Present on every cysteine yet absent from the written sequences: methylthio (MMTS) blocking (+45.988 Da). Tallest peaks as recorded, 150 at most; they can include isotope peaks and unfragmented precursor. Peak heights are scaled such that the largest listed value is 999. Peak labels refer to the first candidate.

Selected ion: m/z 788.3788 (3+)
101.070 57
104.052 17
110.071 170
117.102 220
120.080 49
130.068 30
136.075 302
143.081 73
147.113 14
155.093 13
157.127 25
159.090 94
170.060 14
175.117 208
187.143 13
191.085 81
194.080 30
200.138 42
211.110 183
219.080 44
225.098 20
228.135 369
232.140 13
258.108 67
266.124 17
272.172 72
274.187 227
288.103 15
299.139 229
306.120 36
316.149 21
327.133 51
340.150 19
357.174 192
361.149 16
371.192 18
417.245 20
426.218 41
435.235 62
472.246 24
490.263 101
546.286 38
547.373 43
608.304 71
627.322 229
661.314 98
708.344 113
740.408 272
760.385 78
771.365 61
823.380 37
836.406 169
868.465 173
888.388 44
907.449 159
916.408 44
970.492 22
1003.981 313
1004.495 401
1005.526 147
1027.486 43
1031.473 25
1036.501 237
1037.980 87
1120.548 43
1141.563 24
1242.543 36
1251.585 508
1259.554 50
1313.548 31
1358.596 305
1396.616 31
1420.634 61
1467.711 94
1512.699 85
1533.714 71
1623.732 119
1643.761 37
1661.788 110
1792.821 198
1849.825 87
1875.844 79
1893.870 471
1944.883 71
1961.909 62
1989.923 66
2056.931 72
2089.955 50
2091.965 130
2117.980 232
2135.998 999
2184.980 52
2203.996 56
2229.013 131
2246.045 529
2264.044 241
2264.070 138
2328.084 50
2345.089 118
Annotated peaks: no assignments
Likeliest peptide: no peptide assigned

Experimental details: In terms of species, the sample is from Acipenser baerii. The digest was prepared with trypsin. Instrument: Orbitrap Exploris 480.